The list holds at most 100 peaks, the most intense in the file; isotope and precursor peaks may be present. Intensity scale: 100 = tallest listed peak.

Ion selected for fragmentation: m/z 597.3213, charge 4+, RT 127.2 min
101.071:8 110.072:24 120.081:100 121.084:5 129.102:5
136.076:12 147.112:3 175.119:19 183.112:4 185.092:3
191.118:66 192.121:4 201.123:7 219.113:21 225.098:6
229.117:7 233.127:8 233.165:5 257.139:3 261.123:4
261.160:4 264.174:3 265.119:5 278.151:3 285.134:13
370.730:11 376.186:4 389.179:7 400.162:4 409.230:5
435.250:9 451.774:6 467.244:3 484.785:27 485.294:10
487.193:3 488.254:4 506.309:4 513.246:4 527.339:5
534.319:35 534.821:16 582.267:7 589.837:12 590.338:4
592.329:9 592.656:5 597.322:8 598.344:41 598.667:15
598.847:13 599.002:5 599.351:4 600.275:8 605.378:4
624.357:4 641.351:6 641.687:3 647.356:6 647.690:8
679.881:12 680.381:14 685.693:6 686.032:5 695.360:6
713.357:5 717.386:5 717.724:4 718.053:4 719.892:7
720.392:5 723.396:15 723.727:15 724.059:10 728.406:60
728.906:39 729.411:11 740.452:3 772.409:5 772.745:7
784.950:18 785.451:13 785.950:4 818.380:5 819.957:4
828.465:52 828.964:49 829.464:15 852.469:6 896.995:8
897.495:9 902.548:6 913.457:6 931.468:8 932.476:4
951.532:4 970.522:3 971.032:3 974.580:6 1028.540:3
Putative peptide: AFLDFHSLPYQVVEVNPVRR
Assignment confidence: very strong, 99%
Alternative assignments: n/a
Calculated monoisotopic mass: 2385.2593 Da; Precursor mass error: -1.4 ppm; Bonds covered: 16 of 19; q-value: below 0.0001; Protein's organism: Mus musculus
Annotation:
175.119,y1
527.339,y4
264.174,y4²⁺
740.452,y6
370.730,y6²⁺
435.250,y7²⁺
484.785,y8²⁺
534.319,y9²⁺
679.881,y11²⁺
728.406,y12²⁺
784.950,y13²⁺
828.465,y14²⁺
896.995,y15²⁺
970.522,y16²⁺
647.356,y16³⁺
685.693,y17³⁺
723.396,y18³⁺
772.409,y19³⁺
219.113,b2
818.380,b7
931.468,b8
1028.540,b18²⁺
624.357,y5-NH3
852.469,y7-NH3
951.532,y8-NH3
589.837,y10-NH3²⁺
719.892,y12-NH3²⁺
819.957,y14-NH3²⁺
913.457,b8-H2O
191.118,a2
597.322,p⁴⁺
183.112,internal SL-H2O
201.123,internal SL
225.098,internal HS
229.117,internal LD
233.127,internal PY-CO
233.165,internal FL-CO
257.139,internal FH-CO
261.123,internal PY
261.160,internal FL
285.134,internal FH
376.186,internal FLD
389.179,internal PYQ
400.162,internal DFH
487.193,internal DFHS
513.246,internal LDFH
101.071,immonium Q
110.072,immonium H
120.081,immonium F
136.076,immonium Y
121.084,immonium F M+1
192.121,a2 M+1
534.821,y9²⁺ M+1
590.338,y10-NH3²⁺ M+1
647.690,y16³⁺ M+1
680.381,y11²⁺ M+1
686.032,y17³⁺ M+1
720.392,y12-NH3²⁺ M+1
723.727,y18³⁺ M+1
724.059,y18³⁺ M+2
728.906,y12²⁺ M+1
729.411,y12²⁺ M+2
772.745,y19³⁺ M+1
785.451,y13²⁺ M+1
785.950,y13²⁺ M+2
828.964,y14²⁺ M+1
829.464,y14²⁺ M+2
897.495,y15²⁺ M+1
932.476,b8 M+1
971.032,y16²⁺ M+1

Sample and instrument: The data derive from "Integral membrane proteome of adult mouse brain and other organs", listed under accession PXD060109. Organism(s): Mus musculus. Experimental condition: genotype: wild type; material: spleen; extract: integral membrane fraction (carbonate-extracted); time: adult. Cleaved with trypsin.